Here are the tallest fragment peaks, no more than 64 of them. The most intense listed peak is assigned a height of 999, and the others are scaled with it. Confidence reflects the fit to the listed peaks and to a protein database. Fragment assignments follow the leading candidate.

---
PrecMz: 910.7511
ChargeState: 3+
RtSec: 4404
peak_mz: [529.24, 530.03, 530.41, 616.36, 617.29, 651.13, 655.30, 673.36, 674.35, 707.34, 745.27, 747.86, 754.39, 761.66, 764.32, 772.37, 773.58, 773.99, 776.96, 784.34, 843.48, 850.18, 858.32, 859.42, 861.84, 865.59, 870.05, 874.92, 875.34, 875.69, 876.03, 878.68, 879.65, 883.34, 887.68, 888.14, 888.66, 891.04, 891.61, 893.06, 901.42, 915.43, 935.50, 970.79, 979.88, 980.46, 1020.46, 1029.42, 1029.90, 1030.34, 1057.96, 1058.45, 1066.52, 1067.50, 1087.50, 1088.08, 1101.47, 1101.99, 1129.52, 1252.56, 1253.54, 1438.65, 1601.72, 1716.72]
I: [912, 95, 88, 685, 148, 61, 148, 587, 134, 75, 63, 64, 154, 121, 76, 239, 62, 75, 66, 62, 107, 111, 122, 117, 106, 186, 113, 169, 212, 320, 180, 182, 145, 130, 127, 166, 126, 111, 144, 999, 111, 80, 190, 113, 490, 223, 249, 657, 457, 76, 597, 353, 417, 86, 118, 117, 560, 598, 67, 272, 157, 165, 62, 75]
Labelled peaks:
m/z 529.24: y_5
m/z 616.36: y_6
m/z 617.29: y_6 iso1
m/z 655.30: y_7-H2O or b_10++
m/z 673.36: y_7
m/z 674.35: y_7 iso1
m/z 754.39: y_8-H2O
m/z 772.37: y_8
m/z 901.42: y_9
m/z 915.43: b_14++
m/z 935.50: b_6
m/z 979.88: b_15++
m/z 1020.46: b_16-H2O++
m/z 1029.42: b_16++
m/z 1057.96: b_17++
m/z 1066.52: b_7
m/z 1067.50: b_7 iso1
m/z 1101.99: b_18++
m/z 1129.52: y_11
m/z 1252.56: b_9
m/z 1253.54: b_9 iso1
m/z 1438.65: b_11
m/z 1601.72: b_12
m/z 1716.72: b_13
Peptide candidates:
  (+304.21)-LDESDAMGEGEYDLEVGSPGAER, probability 99%
Calculated mass: 2729.2299 Da | Precursor mass error: +0.6 ppm | Matched intensity: 52% | Source protein: Ribosome maturation factor RimP (rimP, A0A291QH75) | Measured neutral mass: 2729.231 Da | Order taken from the database: L1-A6, G8-E9, G10-E11, P19-R23

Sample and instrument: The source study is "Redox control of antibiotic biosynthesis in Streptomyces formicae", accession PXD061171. Sample origin: Streptomyces formicae. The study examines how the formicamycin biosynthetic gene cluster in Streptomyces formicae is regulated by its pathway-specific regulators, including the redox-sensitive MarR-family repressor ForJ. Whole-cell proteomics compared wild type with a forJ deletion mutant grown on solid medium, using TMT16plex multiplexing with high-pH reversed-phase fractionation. Sample details: material: whole-cell biomass; medium: SFM agar; time: 5 days growth. The sample was digested using trypsin. Recorded with CID fragmentation (instrument: Orbitrap Eclipse). Fragment masses are of low resolution, good to about 0.5 m/z.